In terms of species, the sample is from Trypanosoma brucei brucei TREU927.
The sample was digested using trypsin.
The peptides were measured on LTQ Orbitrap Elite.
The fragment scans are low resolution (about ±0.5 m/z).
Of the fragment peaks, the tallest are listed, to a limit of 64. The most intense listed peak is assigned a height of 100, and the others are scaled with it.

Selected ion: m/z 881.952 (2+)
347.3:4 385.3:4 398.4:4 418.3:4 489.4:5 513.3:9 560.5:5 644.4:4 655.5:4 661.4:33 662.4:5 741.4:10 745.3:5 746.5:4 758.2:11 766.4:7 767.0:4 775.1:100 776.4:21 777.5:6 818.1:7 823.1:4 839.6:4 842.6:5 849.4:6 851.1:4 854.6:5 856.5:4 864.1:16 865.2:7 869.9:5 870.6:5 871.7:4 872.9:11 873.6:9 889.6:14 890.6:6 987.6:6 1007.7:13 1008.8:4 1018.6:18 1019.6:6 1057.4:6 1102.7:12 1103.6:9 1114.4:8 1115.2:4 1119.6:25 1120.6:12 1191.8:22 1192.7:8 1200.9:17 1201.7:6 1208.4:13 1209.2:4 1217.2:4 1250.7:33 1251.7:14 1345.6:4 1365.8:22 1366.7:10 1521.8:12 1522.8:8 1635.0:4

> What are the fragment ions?
347.3,y(3)
398.4,b(4)
418.3,y(4)
489.4,y(5)
513.3,b(5)
661.4,y(7)
662.4,y(7)+i
745.3,b(7)
776.4,y(8)
777.5,y(8)+i
818.1,y(16)^2
856.5,b(8)-H2O
872.9,precursor-H2O^2
889.6,y(9)
890.6,y(9)+i
987.6,b(9)
1018.6,y(10)
1019.6,y(10)+i
1102.7,b(10)
1103.6,b(10)+i
1119.6,y(11)
1120.6,y(11)+i
1250.7,y(12)
1251.7,y(12)+i
1345.6,b(13)
1365.8,y(13)
1366.7,y(13)+i
1521.8,y(15)
1522.8,y(15)+i
1635.0,y(16)

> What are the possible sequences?
KLGVDMTELDTAAAATR
Reliability: 99%